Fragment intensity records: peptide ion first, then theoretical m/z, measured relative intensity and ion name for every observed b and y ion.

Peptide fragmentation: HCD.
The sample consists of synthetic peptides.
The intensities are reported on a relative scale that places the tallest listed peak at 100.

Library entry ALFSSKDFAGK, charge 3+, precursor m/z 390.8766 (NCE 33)
147.113 64 y1+
185.128 47 b2+
204.134 80 y2+
275.171 44 y3+
333.184 14 y6++
376.701 34 y7++
420.217 80 y8++
422.240 69 y4+
493.751 29 y9++
537.267 100 y5+
665.362 43 y6+
752.394 69 y7+
839.426 98 y8+

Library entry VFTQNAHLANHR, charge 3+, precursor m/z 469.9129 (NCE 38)
175.119 58 y1+
247.144 13 b2+
305.675 1 y5++
312.178 18 y2+
374.204 31 y6++
409.723 9 y7++
426.221 26 y3+
466.744 11 y8++
497.258 93 y4+
530.773 6 y9++
581.297 18 y10++
610.342 100 y5+
654.831 3 y11++
747.401 75 y6+
818.438 34 y7+
932.481 47 y8+
1060.540 7 y9+
1161.587 1 y10+

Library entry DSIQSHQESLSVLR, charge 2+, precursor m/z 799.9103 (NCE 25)
175.119 32 y1+
203.066 5 b2+
288.203 21 y2+
316.150 8 b3+
387.271 8 y3+
444.209 6 b4+
474.303 21 y4+
531.241 5 b5+
534.793 27 y9++
578.309 35 y10++
587.388 7 y5+
642.339 50 y11++
668.300 25 b6+
674.420 29 y6+
698.881 31 y12++
742.397 100 y13++
796.358 25 b7+
803.462 43 y7+
925.401 15 b8+
931.521 81 y8+
1068.580 50 y9+
1125.517 7 b10+
1155.612 77 y10+
1283.670 31 y11+
1424.702 8 b13+